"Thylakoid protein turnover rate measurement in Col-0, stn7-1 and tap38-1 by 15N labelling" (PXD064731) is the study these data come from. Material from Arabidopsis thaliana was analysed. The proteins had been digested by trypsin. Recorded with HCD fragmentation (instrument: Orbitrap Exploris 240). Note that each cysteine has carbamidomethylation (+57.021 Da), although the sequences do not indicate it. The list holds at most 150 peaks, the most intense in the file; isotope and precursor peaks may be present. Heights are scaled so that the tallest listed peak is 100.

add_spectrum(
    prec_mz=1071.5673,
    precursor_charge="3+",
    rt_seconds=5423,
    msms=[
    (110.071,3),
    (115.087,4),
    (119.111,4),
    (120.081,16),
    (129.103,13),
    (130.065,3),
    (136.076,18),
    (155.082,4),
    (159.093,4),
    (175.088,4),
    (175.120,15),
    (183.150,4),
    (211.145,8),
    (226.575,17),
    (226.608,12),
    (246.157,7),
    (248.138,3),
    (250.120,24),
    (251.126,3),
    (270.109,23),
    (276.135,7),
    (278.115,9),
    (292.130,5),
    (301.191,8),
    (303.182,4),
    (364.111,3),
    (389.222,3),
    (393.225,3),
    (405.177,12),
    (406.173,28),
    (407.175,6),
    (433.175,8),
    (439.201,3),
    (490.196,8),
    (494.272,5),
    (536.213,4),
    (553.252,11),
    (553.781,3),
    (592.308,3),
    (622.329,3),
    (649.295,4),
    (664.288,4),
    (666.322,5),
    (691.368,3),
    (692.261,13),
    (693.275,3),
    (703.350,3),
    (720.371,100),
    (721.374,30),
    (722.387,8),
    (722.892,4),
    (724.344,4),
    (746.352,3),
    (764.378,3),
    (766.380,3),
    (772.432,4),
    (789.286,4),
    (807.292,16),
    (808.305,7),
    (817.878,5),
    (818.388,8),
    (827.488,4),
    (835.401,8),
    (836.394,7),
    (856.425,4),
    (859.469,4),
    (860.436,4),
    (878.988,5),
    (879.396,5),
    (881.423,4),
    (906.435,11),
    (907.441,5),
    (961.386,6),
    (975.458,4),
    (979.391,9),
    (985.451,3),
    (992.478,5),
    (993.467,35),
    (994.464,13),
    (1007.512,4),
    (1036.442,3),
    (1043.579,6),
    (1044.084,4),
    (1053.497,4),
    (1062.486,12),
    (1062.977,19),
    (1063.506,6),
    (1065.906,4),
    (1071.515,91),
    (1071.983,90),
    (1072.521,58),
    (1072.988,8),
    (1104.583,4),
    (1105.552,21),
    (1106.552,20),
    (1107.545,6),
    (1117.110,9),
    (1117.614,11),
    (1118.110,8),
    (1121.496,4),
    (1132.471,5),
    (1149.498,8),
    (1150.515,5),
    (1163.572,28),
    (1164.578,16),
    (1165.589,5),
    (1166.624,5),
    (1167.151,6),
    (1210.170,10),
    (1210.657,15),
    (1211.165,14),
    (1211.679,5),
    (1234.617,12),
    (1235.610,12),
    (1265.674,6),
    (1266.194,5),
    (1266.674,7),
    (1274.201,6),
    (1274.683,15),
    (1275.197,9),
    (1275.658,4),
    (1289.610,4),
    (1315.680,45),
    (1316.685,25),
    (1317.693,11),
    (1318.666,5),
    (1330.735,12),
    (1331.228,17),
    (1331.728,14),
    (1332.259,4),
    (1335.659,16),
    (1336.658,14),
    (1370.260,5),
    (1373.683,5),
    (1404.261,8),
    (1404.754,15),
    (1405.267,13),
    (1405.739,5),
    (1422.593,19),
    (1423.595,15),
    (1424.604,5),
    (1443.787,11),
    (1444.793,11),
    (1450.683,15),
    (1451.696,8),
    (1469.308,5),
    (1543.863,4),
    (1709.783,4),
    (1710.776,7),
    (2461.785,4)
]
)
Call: NYQFLQSVFTIDTLVKPLPPSMAFNVSR
ID confidence: 0.90
Other possibilities: none
Mods: none | Formula: C149H230N36O41S | Bonds covered: 14 of 27 | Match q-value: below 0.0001 | Order not shown by the fragments: N1-Y2, T10-D12, T13-V15, P17-L18, P19-A23, F24-S27
Ions assigned: 1315.68 y12, 406.17 b3, 1316.69 y12 iso1, 250.12 a2, 1105.55 y10, 1106.55 y10 iso1, 136.08 imm. Y, 1331.23 y24 2+ iso1, 120.08 imm. F, 1404.75 y25 2+ iso1, 175.12 y1, 1331.73 y24 2+ iso2, 1405.27 y25 2+ iso2, 1330.74 y24 2+, 553.25 b4, 1443.79 y13, 1117.61 y20 2+ iso1, 1444.79 y13 iso1, 1317.69 y12 iso2, 1210.17 y22 2+, 278.12 b2, 1117.11 y20 2+, 1404.26 y25 2+, 722.39 y13 2+, 1118.11 y20 2+ iso2, 1043.58 y19 2+, 1274.20 y23 2+, 1265.67 y23-NH3 2+, 407.18 b3 iso1, 1166.62 y21 2+, 666.32 b5, 878.99 y16 2+, 722.89 y13 2+ iso1, 1065.91 prec-NH3 3+, 649.30 b5-NH3, 1044.08 y19 2+ iso1, 881.42 b7, 536.21 b4-NH3, 251.13 a2 iso1, 622.33 y5, 389.22 internal QFL, 439.20 internal YQF